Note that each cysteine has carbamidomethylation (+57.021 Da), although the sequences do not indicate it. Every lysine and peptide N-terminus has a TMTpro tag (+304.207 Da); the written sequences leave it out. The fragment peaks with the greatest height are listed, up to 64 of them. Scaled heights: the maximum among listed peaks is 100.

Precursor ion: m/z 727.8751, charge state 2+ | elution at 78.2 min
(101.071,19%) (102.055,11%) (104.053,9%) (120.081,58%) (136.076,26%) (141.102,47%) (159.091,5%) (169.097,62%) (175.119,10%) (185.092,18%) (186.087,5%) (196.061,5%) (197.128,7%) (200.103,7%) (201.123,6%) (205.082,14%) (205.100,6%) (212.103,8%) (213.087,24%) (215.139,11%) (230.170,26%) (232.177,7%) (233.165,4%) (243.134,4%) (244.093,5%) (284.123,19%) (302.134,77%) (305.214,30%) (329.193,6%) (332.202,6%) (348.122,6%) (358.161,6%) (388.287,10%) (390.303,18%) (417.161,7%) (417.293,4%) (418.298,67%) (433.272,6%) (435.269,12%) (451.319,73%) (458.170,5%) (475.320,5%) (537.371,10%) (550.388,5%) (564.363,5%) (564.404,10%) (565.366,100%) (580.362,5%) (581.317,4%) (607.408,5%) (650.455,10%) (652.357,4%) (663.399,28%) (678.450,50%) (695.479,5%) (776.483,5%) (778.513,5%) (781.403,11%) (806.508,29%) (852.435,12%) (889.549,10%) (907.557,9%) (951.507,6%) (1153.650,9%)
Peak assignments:
205.082 → y2
302.134 → y3
417.161 → y4
418.298 → b1
565.366 → b2
678.450 → b3
806.508 → b4
907.557 → b5
284.123 → y3-H2O
889.549 → b5-H2O
390.303 → a1
537.371 → a2
650.455 → a3
778.513 → a4
141.102 → internal-PA-CO
169.097 → internal-PA
185.092 → internal-DP-CO
213.087 → internal-DP
348.122 → internal-TMD
101.071 → Q immonium
104.053 → M immonium
120.081 → F immonium
305.214 → whole tag
Possible identities:
1. LFIQTMDPAD (confidence 99%)
PTMs: only the fixed ones | Molecular formula: C59[13C]7H104N12[15N]2O20S | Mass error: -6.3 ppm | Intensity explained: 64% | Bonds covered: 8 of 9 | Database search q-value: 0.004 | Peptide ends: one end was not made by the enzyme

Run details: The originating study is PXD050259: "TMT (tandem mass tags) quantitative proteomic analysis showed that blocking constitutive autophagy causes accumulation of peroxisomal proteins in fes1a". The material is from Arabidopsis thaliana. Experimental condition: material: seedlings; medium: MS solid medium. Enzyme used for proteolysis: trypsin. Instrument: Q Exactive HF; fragmentation: HCD.